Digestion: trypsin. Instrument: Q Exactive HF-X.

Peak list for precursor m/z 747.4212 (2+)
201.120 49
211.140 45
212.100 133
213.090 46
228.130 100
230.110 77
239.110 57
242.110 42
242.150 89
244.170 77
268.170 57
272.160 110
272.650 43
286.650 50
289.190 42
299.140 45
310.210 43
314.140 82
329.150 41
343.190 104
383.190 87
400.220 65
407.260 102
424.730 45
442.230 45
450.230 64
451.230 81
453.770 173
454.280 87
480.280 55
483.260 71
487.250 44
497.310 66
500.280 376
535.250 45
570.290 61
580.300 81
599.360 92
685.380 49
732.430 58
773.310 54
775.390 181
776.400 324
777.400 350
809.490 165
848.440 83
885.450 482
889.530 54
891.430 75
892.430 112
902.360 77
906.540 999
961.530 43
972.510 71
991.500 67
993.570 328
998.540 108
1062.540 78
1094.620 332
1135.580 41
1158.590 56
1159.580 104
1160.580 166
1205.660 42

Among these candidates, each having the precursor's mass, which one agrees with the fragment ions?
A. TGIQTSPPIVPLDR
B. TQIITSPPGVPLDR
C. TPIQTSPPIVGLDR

The answer is A. b and y ion matches: 9 for A, 3 for B and 0 for C.

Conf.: near certain
What each peak is: 242.150 -> internal IQ | 244.170 -> a3 | 272.160 -> b3 | 310.210 -> internal PIV | 383.190 -> b4-NH3 | 400.220 -> b4 | 453.770 -> y8 2+ | 483.260 -> b5-H2O | 500.280 -> y4 | 570.290 -> b6-H2O | 599.360 -> y5 | 809.490 -> y7 | 889.530 -> y8-NH3 | 906.540 -> y8 | 993.570 -> y9 | 1094.620 -> y10 | 1205.660 -> y11-NH3